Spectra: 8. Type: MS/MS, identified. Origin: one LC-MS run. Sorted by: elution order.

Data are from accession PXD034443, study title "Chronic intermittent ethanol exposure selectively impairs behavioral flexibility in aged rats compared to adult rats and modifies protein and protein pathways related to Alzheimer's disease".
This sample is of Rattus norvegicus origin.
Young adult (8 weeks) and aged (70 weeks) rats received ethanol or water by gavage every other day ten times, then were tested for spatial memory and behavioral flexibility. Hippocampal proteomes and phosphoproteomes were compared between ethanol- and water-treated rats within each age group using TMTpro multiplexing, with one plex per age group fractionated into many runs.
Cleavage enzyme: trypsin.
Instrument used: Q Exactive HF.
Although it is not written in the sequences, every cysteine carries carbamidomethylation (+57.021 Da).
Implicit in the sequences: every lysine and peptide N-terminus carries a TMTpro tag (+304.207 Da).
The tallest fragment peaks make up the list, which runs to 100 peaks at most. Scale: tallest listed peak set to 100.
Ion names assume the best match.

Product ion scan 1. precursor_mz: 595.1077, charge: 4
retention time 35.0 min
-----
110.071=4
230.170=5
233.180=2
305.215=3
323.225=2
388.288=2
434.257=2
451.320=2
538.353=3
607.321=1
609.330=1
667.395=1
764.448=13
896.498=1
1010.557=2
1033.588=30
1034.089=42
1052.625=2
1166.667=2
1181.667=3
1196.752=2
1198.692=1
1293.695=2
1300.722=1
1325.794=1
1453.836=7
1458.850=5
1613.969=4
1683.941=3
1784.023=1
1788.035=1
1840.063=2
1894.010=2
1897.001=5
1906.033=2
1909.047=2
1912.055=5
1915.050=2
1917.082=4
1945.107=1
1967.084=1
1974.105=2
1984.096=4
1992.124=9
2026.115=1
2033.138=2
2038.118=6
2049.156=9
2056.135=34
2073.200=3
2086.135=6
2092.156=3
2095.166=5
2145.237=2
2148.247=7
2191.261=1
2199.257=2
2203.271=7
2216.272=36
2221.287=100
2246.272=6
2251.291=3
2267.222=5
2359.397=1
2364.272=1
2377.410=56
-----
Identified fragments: 451.320 is y1 +K; 538.353 is y2 +S; 667.395 is y3 +E; 764.448 is y4 +P; 1196.752 is y5 +K; 1325.794 is y6 +E; 434.257 is b1 +E; 1052.625 is b4 +KGE; 1181.667 is b5 +E; 1613.969 is b6 +K; 1840.063 is b8 +PE; 2377.410 is precursor; 305.215 is cleaved tag
Sequence: EKGEEKPESK
Probability: 90%
Other contenders: n/a
PTMs: only the fixed ones; Elemental formula: C80[13C]28H181N17[15N]8O32; Error: +0.4 ppm; Matched intensity: 19%; Bonds covered: 7 of 9; Taxon: Rattus norvegicus

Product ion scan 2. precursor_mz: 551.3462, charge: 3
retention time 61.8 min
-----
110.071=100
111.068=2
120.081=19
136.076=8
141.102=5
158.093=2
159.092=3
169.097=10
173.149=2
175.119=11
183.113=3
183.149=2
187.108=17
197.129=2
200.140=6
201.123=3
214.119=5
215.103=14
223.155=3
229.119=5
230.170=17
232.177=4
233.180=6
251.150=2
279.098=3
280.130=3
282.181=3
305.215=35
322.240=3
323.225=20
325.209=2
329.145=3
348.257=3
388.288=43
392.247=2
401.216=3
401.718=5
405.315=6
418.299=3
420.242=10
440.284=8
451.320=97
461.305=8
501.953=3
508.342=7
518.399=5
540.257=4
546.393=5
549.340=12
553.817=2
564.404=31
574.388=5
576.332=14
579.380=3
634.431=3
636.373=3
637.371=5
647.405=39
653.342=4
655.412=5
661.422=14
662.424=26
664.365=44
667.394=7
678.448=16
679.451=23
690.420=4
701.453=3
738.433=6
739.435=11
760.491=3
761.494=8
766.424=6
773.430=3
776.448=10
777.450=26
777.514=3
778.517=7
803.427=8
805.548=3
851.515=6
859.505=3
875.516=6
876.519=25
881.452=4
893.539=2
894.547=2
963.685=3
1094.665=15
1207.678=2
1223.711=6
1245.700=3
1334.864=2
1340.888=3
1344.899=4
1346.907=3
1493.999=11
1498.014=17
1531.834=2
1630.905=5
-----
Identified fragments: 451.320 is y1 +K; 564.404 is y2 +L; 678.448 is y3 +N; 777.514 is y4 +V; 647.405 is b3 +QTI; 760.491 is b4 +L; 875.516 is b5 +D; 546.393 is y2-H2O; 661.422 is y3-NH3; 329.145 is DVN internal; 305.215 is cleaved tag
Sequence: QTILDVNLK
Probability: 99%
Other contenders: n/a
PTMs: only the fixed ones; Elemental formula: C62[13C]14H132N14[15N]4O21; Error: +0.1 ppm; Matched intensity: 25%; Bonds covered: 6 of 8
Likely also present: DMIHIADTK/3 at m/z 551.32, with 664.365 is b3; 667.394 is y3; 738.433 is y4; 851.515 is y5

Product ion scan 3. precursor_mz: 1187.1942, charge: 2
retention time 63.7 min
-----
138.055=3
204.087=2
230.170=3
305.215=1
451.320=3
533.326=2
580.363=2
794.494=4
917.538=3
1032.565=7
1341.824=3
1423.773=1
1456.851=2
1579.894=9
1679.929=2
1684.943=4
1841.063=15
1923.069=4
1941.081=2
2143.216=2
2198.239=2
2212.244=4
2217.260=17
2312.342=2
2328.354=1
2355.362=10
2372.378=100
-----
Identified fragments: 451.320 is y1 +K; 580.363 is y2 +E; 794.494 is y4 +TI; 1341.824 is y6 +KD; 1456.851 is y7 +D; 1841.063 is y10 +LRD; 533.326 is b2 +LD; 917.538 is b5 +LRD; 1032.565 is b6 +D; 1579.894 is b8 +KD; 1923.069 is b11 +TIE; 305.215 is cleaved tag
Sequence: LDLRDDKDTIEK
Probability: 99%
Other contenders: n/a
PTMs: only the fixed ones; Elemental formula: C85[13C]21H180N20[15N]6O33; Error: +0.2 ppm; Matched intensity: 26%; Bonds covered: 6 of 11

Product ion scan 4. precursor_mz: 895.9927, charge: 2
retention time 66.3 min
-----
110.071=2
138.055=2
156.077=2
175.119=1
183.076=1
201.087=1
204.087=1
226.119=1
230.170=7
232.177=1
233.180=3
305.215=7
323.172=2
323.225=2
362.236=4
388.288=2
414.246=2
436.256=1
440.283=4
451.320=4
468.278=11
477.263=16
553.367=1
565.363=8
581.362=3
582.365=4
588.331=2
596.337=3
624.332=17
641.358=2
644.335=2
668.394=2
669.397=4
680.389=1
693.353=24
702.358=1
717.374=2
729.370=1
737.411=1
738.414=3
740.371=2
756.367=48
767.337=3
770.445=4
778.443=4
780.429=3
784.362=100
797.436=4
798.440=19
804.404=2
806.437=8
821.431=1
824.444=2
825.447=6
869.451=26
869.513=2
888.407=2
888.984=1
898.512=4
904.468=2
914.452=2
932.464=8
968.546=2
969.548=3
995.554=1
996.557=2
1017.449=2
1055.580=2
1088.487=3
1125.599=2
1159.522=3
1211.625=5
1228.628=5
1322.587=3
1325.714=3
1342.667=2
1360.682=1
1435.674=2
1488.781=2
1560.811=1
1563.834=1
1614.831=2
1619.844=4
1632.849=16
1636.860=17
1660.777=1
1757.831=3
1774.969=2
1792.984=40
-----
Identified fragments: 451.320 is y1 +K; 565.363 is y2 +N; 680.389 is y3 +D; 737.411 is y4 +G; 824.444 is y5 +S; 468.278 is b1 +Y; 581.362 is b2 +L; 668.394 is b3 +S; 797.436 is b4 +E; 806.437 is y5-H2O; 440.283 is a1; 553.367 is a2; 305.215 is cleaved tag
Sequence: YLSEVASGDNK
Probability: 90%
Other contenders: n/a
PTMs: only the fixed ones; Elemental formula: C66[13C]14H129N15[15N]4O26; Error: +0.1 ppm; Matched intensity: 11%; Bonds covered: 9 of 10; Taxon: Rattus norvegicus

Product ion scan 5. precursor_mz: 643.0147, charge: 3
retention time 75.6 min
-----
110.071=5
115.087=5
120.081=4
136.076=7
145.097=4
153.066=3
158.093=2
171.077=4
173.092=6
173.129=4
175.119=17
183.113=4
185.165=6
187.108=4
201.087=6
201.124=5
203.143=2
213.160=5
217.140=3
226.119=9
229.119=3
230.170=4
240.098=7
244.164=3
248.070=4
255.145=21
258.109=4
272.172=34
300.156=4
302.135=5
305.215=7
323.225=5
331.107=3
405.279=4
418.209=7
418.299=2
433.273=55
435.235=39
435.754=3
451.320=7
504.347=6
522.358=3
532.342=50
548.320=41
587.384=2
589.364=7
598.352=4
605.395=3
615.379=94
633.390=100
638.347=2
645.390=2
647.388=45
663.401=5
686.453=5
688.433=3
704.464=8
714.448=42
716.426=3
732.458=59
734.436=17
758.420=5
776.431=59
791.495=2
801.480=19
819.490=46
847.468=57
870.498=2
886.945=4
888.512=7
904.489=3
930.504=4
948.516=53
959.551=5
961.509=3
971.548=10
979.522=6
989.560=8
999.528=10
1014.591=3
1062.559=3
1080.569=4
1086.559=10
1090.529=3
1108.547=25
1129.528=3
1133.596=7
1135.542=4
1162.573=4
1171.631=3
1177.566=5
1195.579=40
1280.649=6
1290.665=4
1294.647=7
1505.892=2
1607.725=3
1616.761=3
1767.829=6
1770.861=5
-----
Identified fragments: 175.119 is y1 +R; 272.172 is y2 +P; 435.235 is y3 +Y; 548.320 is y4 +L; 647.388 is y5 +V; 776.431 is y6 +E; 847.468 is y7 +A; 948.516 is y8 +T; 1108.547 is y9 +C; 1195.579 is y10 +S; 1294.647 is y11 +V; 433.273 is b1 +Q; 532.342 is b2 +V; 633.390 is b3 +T; 732.458 is b4 +V; 819.490 is b5 +S; 979.522 is b6 +C; 1080.569 is b7 +T; 1280.649 is b9 +AE; 158.093 is y1-NH3; 255.145 is y2-NH3; 418.209 is y3-NH3; 758.420 is y6-H2O; 930.504 is y8-H2O; 1090.529 is y9-H2O; 1177.566 is y10-H2O; 615.379 is b3-H2O; 714.448 is b4-H2O; 801.480 is b5-H2O; 961.509 is b6-H2O; 1062.559 is b7-H2O; 1133.596 is b8-H2O; 405.279 is a1; 504.347 is a2; 605.395 is a3; 704.464 is a4; 791.495 is a5; 145.097 is TA-CO internal; 173.092 is TA internal; 173.129 is VT-CO internal; 183.113 is VT-H2O internal; 185.165 is VL-CO internal; 187.108 is VS internal; 201.087 is AE internal; 201.124 is VT internal; 213.160 is VL internal; 229.119 is EV internal; 248.070 is SC internal; 300.156 is AEV internal; 302.135 is TAE internal; 136.076 is imm. Y; 305.215 is cleaved tag
Sequence: QVTVSCTAEVLYPR
Probability: 99%
Other contenders: n/a
PTMs: only the fixed ones; Elemental formula: C78[13C]7H140N20[15N]2O26S; Error: +0.9 ppm; Matched intensity: 82%; Bonds covered: 13 of 13; Taxon: Rattus norvegicus

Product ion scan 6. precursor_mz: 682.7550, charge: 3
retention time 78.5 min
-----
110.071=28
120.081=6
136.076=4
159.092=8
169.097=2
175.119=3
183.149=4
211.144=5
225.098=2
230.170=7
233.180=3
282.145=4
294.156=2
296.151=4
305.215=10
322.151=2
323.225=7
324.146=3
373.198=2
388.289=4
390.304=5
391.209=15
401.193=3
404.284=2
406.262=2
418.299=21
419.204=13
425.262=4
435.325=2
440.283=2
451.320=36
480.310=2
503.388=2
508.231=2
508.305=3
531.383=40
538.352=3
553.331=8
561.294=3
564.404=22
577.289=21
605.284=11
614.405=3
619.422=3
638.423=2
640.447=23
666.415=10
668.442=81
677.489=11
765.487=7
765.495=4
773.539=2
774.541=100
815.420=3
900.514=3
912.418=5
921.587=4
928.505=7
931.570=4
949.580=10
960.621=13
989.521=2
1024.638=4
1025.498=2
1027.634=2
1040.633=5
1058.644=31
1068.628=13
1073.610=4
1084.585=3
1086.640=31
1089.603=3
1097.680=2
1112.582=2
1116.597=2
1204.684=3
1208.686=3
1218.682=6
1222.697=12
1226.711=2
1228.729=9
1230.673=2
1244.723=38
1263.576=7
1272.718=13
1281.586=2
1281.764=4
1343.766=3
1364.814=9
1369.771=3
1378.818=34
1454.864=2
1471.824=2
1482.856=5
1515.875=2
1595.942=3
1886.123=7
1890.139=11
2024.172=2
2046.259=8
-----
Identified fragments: 451.320 is y1 +K; 564.404 is y2 +I; 677.489 is y3 +L; 774.541 is y4 +P; 960.621 is y5 +W; 1097.680 is y6 +H; 1281.764 is y8 +PS; 1378.818 is y9 +P; 1515.875 is y10 +H; 418.299 is b1 +L; 531.383 is b2 +L; 668.442 is b3 +H; 765.495 is b4 +P; 949.580 is b6 +PS; 1086.640 is b7 +H; 1272.718 is b8 +W; 1369.771 is b9 +P; 1482.856 is b10 +L; 1595.942 is b11 +I; 931.570 is b6-H2O; 1068.628 is b7-H2O; 390.304 is a1; 503.388 is a2; 640.447 is a3; 921.587 is a6; 1058.644 is a7; 1244.723 is a8; 1454.864 is a10; 2046.259 is precursor; 183.149 is PL-CO internal; 211.144 is PL internal; 225.098 is SH internal; 282.145 is PPS internal; 296.151 is HW-CO internal; 322.151 is PSH internal; 324.146 is HW internal; 419.204 is HPPS internal; 508.231 is PSHW internal; 605.284 is PPSHW internal; 110.071 is imm. H; 159.092 is imm. W; 305.215 is cleaved tag
Sequence: LLHPPSHWPLIK
Probability: 99%
Other contenders: n/a
PTMs: only the fixed ones; Elemental formula: C87[13C]14H158N20[15N]4O20; Error: -0.2 ppm; Matched intensity: 72%; Bonds covered: 10 of 11; Taxon: Rattus norvegicus

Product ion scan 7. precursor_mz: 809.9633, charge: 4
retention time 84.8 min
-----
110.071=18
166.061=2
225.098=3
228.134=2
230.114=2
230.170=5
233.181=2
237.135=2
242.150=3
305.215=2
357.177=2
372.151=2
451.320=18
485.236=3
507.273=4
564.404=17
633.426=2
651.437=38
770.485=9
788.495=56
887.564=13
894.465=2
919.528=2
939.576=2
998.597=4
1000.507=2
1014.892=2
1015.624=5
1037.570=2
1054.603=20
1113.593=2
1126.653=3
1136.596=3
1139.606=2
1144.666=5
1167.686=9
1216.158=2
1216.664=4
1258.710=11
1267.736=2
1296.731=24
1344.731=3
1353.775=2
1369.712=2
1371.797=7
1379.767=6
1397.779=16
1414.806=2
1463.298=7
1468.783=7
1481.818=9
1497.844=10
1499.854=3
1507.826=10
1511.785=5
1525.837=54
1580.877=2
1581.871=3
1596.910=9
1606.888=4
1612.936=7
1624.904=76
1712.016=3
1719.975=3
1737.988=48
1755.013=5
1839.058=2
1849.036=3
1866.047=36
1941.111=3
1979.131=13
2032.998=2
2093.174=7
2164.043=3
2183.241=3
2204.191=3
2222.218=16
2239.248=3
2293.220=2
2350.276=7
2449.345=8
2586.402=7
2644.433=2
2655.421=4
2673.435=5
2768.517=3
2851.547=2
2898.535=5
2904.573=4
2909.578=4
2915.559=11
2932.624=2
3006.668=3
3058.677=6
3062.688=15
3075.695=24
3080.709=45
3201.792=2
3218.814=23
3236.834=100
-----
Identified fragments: 451.320 is y1 +K; 564.404 is y2 +L; 651.437 is y3 +S; 788.495 is y4 +H; 887.564 is y5 +V; 1015.624 is y6 +Q; 1144.666 is y7 +E; 1258.710 is y8 +N; 1371.797 is y9 +L; 1499.854 is y10 +Q; 1612.936 is y11 +I; 1712.016 is y12 +V; 1941.111 is y14 +TQ; 2183.241 is y16 +LE; 507.273 is b2 +SD; 939.576 is b3 +K; 1054.603 is b4 +D; 1167.686 is b5 +L; 1296.731 is b6 +E; 1397.779 is b7 +T; 1525.837 is b8 +Q; 1624.904 is b9 +V; 1737.988 is b10 +I; 1866.047 is b11 +Q; 1979.131 is b12 +L; 2093.174 is b13 +N; 2222.218 is b14 +E; 2350.276 is b15 +Q; 2449.345 is b16 +V; 2586.402 is b17 +H; 2673.435 is b18 +S; 633.426 is y3-H2O; 770.485 is y4-H2O; 998.597 is y6-NH3; 1126.653 is y7-H2O; 1353.775 is y9-H2O; 1037.570 is b4-NH3; 1379.767 is b7-H2O; 1507.826 is b8-H2O; 1606.888 is b9-H2O; 1719.975 is b10-H2O; 1849.036 is b11-NH3; 2204.191 is b14-H2O; 1216.664 is b16-NH3 2+; 2655.421 is b18-H2O; 2768.517 is b19-H2O; 1497.844 is a8; 1596.910 is a9; 3236.834 is precursor; 225.098 is HS internal; 228.134 is QV internal; 230.114 is TQ internal; 237.135 is VH internal; 242.150 is IQ internal; 357.177 is LNE internal; 372.151 is NEQ internal; 485.236 is QLNE internal; 110.071 is imm. H; 305.215 is cleaved tag
Sequence: SDKDLETQVIQLNEQVHSLK
Probability: 99%
Other contenders: n/a
PTMs: only the fixed ones; Elemental formula: C123[13C]21H241N31[15N]6O45; Error: +0.2 ppm; Matched intensity: 76%; Bonds covered: 18 of 19

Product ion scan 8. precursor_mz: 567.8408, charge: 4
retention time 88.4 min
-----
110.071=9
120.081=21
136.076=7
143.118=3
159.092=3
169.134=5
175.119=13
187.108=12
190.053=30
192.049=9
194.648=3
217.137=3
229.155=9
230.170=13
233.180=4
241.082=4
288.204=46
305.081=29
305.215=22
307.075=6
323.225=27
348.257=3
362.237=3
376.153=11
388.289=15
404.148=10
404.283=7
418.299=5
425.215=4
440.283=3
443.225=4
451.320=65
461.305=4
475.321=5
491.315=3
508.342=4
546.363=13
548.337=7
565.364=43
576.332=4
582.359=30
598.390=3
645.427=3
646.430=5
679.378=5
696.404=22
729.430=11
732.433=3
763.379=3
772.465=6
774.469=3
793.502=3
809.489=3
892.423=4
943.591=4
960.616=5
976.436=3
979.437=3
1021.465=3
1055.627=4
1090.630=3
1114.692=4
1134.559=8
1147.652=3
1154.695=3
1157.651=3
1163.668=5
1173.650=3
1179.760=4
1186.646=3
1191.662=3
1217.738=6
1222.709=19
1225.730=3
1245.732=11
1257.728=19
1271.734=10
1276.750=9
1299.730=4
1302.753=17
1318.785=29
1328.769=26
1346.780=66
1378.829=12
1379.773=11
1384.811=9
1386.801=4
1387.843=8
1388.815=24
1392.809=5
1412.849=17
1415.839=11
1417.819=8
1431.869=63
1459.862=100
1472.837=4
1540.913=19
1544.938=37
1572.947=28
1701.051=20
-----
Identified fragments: 451.320 is y1 +K; 565.364 is y2 +N; 696.404 is y3 +M; 809.489 is y4 +L; 404.283 is b1 +V; 491.315 is b2 +S; 960.616 is b6; 1114.692 is b8 +PG; 1245.732 is b9 +M; 1346.780 is b10 +T; 1459.862 is b11 +L; 1572.947 is b12 +L; 548.337 is y2-NH3; 679.378 is y3-NH3; 943.591 is b6-NH3; 1328.769 is b10-H2O; 1217.738 is a9; 1318.785 is a10; 1431.869 is a11; 305.215 is cleaved tag
Sequence: VSVTIRPGMTLLMNK
Probability: 99%
Other contenders: n/a
PTMs: only the fixed ones; Elemental formula: C88[13C]14H180N22[15N]4O26S2; Error: -0.6 ppm; Matched intensity: 41%; Bonds covered: 10 of 14; Taxon: Rattus norvegicus